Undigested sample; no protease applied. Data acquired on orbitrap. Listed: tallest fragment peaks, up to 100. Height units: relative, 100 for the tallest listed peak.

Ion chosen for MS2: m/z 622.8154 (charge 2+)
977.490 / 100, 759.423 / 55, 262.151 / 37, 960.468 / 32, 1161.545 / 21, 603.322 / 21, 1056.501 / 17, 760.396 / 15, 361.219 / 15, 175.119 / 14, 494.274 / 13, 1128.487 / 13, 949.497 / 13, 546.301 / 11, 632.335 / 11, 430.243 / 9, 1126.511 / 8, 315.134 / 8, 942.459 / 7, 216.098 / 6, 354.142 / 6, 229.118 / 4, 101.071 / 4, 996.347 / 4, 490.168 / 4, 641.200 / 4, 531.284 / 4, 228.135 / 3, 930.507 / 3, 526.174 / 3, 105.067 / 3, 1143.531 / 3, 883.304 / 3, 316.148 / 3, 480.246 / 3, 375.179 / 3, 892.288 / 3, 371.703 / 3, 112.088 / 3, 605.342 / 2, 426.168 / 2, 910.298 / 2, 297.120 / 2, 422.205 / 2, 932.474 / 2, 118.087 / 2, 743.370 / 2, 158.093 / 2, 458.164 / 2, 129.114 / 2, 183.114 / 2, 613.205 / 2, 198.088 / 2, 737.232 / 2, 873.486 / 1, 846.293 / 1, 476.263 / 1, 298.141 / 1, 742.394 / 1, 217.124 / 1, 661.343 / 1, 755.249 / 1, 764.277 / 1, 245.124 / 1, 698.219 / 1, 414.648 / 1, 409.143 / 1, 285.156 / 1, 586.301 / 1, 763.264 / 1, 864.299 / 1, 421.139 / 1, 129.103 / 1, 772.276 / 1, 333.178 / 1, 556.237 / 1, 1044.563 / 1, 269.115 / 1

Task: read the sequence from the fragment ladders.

The uncharged mass of the precursor at m/z 622.8154 (2+) is 1243.616 Da.

y ladder, starting at 19.018 for water plus a proton, read from the C-terminus:
y1 175.119: +156.101 = R
y2 262.151: +87.032 = S
y4 430.243: +168.092 = a gap consistent with A + P
y5 531.284: +101.041 = T
y6 632.335: +101.051 = T
y7 760.396: +128.061 = Q
y8 873.486: +113.090 = L/I
y9 930.507: +57.021 = G
y10 1044.563: +114.056 = N
From the last y ion up to MH+: 200.06 = a gap consistent with A + E, or C + P

Partial sequence: [gap 200.06]NGLQTT[gap 168.092]SR. Mass does not tell L from I, so L stands for either.

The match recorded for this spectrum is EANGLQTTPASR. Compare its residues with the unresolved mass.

200.06 Da is EA, whose residues add up to 200.080.
168.092 Da is PA, whose residues add up to 168.090.
Its calculated mass is 1243.616 Da, and the precursor gives 1243.616.

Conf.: secure
Assignments: immonium Q = 101.07; immonium R-NH3 = 112.09; immonium R = 129.11; y1-NH3 = 158.09; y1 = 175.12; y2-NH3 = 245.12; y2 = 262.15; internal-NGL = 285.16; b3-H2O = 297.12; b3 = 315.13; b4-H2O = 354.14; y4 = 430.24; y5 = 531.28; y6 = 632.34; y7-H2O = 742.39; y7-NH3 = 743.37; y7 = 760.40; y8 = 873.49; y9 = 930.51; y10 = 1044.56